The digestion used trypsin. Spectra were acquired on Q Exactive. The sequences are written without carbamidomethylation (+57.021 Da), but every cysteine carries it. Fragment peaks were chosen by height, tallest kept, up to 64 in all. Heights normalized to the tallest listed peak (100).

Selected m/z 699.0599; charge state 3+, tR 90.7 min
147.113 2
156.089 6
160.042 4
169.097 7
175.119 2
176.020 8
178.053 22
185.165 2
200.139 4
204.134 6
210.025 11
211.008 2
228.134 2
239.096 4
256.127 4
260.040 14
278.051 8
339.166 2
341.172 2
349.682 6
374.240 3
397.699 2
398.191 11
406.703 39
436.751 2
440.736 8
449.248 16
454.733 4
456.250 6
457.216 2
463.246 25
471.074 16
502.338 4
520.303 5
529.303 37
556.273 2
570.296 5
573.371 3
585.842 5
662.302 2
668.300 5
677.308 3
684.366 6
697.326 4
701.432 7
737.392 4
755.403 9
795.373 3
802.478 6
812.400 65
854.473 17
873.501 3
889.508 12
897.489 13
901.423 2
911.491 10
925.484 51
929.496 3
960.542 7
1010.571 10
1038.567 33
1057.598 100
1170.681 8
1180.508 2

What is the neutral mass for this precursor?
The expression (m/z − 1.00728) × 3 evaluates to 2094.158 Da.

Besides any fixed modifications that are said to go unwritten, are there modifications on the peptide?
Nope.

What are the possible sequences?
DGRGALQNIIPASTGAAKAVGK, confident

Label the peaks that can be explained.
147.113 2 y1
156.089 6 n/a
160.042 4 n/a
169.097 7 int PA
175.119 2 n/a
176.020 8 n/a
178.053 22 n/a
185.165 2 n/a
200.139 4 int AK
204.134 6 y2
210.025 11 n/a
211.008 2 n/a
228.134 2 int NI
239.096 4 n/a
256.127 4 int PAS
260.040 14 n/a
278.051 8 n/a
339.166 2 n/a
341.172 2 b7-NH3++
349.682 6 b7++
374.240 3 y4
397.699 2 b8-H2O++
398.191 11 b8-NH3++
406.703 39 b8++
436.751 2 n/a
440.736 8 n/a
449.248 16 n/a
454.733 4 b9-NH3++
456.250 6 n/a
457.216 2 b5
463.246 25 b9++
471.074 16 n/a
502.338 4 y5
520.303 5 y12-H2O++
529.303 37 y12++
556.273 2 n/a
570.296 5 b6
573.371 3 y6
585.842 5 y13++
662.302 2 n/a
668.300 5 n/a
677.308 3 n/a
684.366 6 n/a
697.326 4 n/a
701.432 7 y8
737.392 4 n/a
755.403 9 n/a
795.373 3 b8-NH3
802.478 6 y9
812.400 65 b8
854.473 17 n/a
873.501 3 n/a
889.508 12 y10
897.489 13 a9
901.423 2 n/a
911.491 10 n/a
925.484 51 b9
929.496 3 n/a
960.542 7 y11
1010.571 10 a10
1038.567 33 b10
1057.598 100 y12
1170.681 8 y13
1180.508 2 n/a

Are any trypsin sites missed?
2 altogether: after R3 and K18.

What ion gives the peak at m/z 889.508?
m/z 889.508 is identified as y10, representing the last 10 residues (STGAAKAVGK), charge 1+.